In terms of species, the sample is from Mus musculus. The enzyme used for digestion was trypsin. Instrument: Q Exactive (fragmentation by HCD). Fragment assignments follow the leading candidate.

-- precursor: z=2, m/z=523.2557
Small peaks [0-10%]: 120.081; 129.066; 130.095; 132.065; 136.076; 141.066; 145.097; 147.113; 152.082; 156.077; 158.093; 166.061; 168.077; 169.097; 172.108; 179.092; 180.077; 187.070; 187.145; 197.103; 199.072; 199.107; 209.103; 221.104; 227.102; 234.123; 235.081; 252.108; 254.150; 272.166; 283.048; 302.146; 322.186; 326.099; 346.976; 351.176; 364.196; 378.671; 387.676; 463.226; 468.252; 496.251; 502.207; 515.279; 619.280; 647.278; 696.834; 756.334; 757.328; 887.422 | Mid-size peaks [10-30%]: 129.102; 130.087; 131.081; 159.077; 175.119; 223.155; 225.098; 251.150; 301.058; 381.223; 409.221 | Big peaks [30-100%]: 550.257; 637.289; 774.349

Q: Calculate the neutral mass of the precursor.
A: With 1.00728 as the proton mass, (m/z − 1.00728) × 2 = 1044.497 Da.

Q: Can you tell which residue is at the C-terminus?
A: Residue: arginine (R).

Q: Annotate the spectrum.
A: 131.081 is a2+, 141.066 is b2-H2O+, 158.093 is y1-NH3+, 159.077 is b2+, 175.119 is y1+, 197.103 is internal HS-CO, 223.155 is internal IH-CO, 225.098 is internal HS, 251.150 is internal IH, 254.150 is b3-H2O+, 302.146 is y3-NH3+, 322.186 is internal AIH, 378.671 is y8-H2O++, 381.223 is a4+, 387.676 is y8++, 409.221 is b4+, 463.226 is y5+, 496.251 is b5+, 550.257 is y6+, 619.280 is y7-H2O+, 637.289 is y7+, 756.334 is y8-H2O+, 757.328 is y8-NH3+, 774.349 is y8+

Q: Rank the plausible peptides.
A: SAIHSSGSSGR - secure, 99%

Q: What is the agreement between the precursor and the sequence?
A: Theoretical m/z = 523.2547, thus error = +1.9 ppm.

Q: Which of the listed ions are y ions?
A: y1, y5, y6, y7 and y8.

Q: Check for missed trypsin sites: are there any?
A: Missed sites: 0.

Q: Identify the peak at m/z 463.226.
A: It is y5+ at m/z 463.226: the last 5 residues (GSSGR), charge 1+.